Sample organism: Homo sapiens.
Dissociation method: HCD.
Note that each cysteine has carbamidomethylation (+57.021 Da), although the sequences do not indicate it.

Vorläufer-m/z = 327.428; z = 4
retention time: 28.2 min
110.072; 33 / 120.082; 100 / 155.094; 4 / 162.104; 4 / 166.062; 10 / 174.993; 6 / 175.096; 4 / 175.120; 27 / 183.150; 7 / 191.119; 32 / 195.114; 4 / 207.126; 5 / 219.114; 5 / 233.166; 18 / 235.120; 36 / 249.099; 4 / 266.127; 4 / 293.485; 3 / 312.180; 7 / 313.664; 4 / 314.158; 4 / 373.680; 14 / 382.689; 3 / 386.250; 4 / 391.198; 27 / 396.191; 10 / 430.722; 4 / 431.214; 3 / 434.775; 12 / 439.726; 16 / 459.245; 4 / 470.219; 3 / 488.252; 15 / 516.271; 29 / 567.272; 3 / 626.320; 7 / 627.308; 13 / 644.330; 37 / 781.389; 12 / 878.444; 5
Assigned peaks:
120.082	immonium F
644.330	y5
235.120	internal PH
110.072	immonium H
191.119	a2
516.271	y4
391.198	y6^2+
175.120	y1
439.726	y7^2+
488.252	y8^2+
627.308	y5-NH3
781.389	y6
312.180	y2
878.444	y7
207.126	internal PH-CO
219.114	b2
195.114	internal PP
314.158	y5-NH3^2+
266.127	internal HQ
459.245	y3
431.214	y7-NH3^2+
382.689	y6-NH3^2+
567.272	internal PHQGF
293.485	y7^3+
470.219	internal HQGF
Ranked matches: {"AFLPPHQGFHR": 0.99}
PTMs: none
Elemental formula: C62H87N19O13
Intensity explained: 80%
Bonds covered: 9 of 10
Protein match: Arylsulfatase A (ARSA, P15289)
Location: 133-143
Precursor neutral mass: 1305.683 Da